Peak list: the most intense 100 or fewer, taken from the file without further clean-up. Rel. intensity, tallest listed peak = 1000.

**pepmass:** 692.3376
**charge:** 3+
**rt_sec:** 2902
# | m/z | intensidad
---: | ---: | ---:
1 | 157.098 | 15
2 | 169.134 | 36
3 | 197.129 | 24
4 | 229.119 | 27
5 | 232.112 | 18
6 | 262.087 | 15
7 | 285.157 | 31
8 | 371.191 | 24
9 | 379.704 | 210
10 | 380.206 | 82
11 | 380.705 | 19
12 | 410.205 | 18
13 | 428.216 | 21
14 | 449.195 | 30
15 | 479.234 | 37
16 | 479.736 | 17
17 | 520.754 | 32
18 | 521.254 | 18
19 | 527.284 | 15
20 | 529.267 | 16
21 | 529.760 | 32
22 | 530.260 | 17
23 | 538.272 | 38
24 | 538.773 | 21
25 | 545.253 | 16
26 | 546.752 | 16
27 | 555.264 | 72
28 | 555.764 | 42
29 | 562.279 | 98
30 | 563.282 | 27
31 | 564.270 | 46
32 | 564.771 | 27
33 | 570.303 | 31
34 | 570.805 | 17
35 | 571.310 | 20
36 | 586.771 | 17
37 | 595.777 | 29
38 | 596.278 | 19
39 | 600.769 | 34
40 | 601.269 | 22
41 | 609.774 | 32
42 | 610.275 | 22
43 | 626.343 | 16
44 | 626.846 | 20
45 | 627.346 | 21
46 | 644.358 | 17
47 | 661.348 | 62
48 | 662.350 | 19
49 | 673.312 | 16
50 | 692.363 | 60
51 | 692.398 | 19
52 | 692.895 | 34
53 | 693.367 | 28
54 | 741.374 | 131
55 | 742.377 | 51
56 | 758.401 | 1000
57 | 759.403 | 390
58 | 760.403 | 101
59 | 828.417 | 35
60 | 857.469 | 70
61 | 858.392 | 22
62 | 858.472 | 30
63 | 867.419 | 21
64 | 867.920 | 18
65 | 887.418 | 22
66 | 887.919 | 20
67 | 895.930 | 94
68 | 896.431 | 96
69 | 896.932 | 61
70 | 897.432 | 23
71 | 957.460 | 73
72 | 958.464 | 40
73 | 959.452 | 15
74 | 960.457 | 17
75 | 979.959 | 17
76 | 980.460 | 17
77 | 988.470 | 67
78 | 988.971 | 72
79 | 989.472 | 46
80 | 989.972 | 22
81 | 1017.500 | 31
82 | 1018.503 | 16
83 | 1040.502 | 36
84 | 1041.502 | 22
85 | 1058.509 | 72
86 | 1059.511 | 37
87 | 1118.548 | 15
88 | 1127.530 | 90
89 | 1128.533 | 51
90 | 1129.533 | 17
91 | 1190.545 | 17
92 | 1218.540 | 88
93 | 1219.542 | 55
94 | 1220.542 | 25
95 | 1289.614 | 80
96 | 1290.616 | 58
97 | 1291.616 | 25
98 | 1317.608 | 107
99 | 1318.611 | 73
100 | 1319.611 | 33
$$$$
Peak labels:
| m/z | ion |
|---|---|
| 157.098 | b2 |
| 169.134 | internal-VP-CO |
| 197.129 | internal-VP |
| 262.087 | internal-TC[Carbamidomethyl] |
| 285.157 | b3 |
| 371.191 | y6-NH3²⁺ |
| 379.704 | y6²⁺ |
| 380.206 | y6²⁺ iso1 |
| 380.705 | y6²⁺ iso2 |
| 449.195 | y3 |
| 479.234 | b10²⁺ |
| 479.736 | b10²⁺ iso1 |
| 520.754 | b11-H2O²⁺ |
| 521.254 | b11-H2O²⁺ iso1 |
| 529.760 | b11²⁺ |
| 530.260 | b11²⁺ iso1 |
| 545.253 | y4-NH3 |
| 562.279 | y4 |
| 563.282 | y4 iso1 |
| 600.769 | b12-H2O²⁺ |
| 601.269 | b12-H2O²⁺ iso1 |
| 609.774 | b12²⁺ |
| 610.275 | b12²⁺ iso1 |
| 626.343 | b7 |
| 661.348 | y5 |
| 662.350 | y5 iso1 |
| 741.374 | y6-NH3 |
| 742.377 | y6-NH3 iso1 |
| 758.401 | y6 |
| 759.403 | y6 iso1 |
| 760.403 | y6 iso2 |
| 828.417 | b9 |
| 857.469 | y7 |
| 858.472 | y7 iso1 |
| 867.419 | y15²⁺ |
| 867.920 | y15²⁺ iso1 |
| 887.418 | y16-NH3²⁺ |
| 887.919 | y16-NH3²⁺ iso1 |
| 895.930 | y16²⁺ |
| 896.431 | y16²⁺ iso1 |
| 896.932 | y16²⁺ iso2 |
| 897.432 | y16²⁺ iso3 |
| 957.460 | b10 |
| 958.464 | b10 iso1 |
| 979.959 | y18-NH3²⁺ |
| 980.460 | y18-NH3²⁺ iso1 |
| 988.470 | y18²⁺ |
| 988.971 | y18²⁺ iso1 |
| 989.472 | y18²⁺ iso2 |
| 989.972 | y18²⁺ iso3 |
| 1017.500 | y8 |
| 1018.503 | y8 iso1 |
| 1040.502 | b11-H2O |
| 1041.502 | b11-H2O iso1 |
| 1058.509 | b11 |
| 1059.511 | b11 iso1 |
| 1118.548 | y9 |
| 1190.545 | a12 |
| 1218.540 | b12 |
| 1219.542 | b12 iso1 |
| 1220.542 | b12 iso2 |
| 1289.614 | a13 |
| 1290.616 | a13 iso1 |
| 1291.616 | a13 iso2 |
| 1317.608 | b13 |
| 1318.611 | b13 iso1 |
| 1319.611 | b13 iso2 |
Call: VGQGGARMAETC[Carbamidomethyl]VPVLRC[Carbamidomethyl]N - 99%
Modifications: carbamidomethylation on C12 and carbamidomethylation on C18
Formula: C83H143N29O27S3
Theoretical neutral mass: 2073.9870 Da
Error: +1.9 ppm
Explained intensity: 82%
Source protein: Uromodulin (UMOD, P07911)
Residues: 206-224
Protein's organism: Homo sapiens
Observed mass: 2073.991 Da
Cleavage: one end was not made by the enzyme

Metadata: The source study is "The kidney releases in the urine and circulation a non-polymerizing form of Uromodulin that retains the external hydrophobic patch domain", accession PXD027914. Source species: Homo sapiens. Sample details: method: Orbitrap Fusion Lumos, chymotrypsin digest, EThcD. The proteins were cleaved with chymotrypsin. Fragmentation technique: HCD.